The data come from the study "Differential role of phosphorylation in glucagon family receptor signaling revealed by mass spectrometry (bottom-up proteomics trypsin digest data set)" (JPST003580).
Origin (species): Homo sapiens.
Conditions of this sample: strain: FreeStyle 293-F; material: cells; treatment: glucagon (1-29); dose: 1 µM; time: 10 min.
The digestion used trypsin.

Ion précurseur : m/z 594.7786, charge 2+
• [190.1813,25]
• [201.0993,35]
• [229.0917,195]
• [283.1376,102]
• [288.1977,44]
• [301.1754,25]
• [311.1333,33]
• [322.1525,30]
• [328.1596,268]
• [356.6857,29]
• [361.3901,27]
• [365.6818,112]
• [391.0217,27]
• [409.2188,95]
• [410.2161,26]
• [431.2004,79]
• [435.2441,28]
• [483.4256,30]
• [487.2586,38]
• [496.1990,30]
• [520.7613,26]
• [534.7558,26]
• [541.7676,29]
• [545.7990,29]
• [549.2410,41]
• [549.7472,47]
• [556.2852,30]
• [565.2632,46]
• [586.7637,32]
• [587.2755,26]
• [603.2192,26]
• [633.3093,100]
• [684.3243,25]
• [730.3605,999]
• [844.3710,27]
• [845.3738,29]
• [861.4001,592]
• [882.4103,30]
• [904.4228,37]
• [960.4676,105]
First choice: (+57.02)-NGVMPSHFSR (0.70)
Measured neutral mass: 1187.543 Da
Peak annotations:
y3	409.2188
y5	633.3093
y6	730.3605
y6^2+	365.6818
y7	861.4001
y7^2+	431.2004
y8	960.4676
b2	229.0917
b3	328.1596
y7-17	844.3710
b3-17	311.1333
a2	201.0993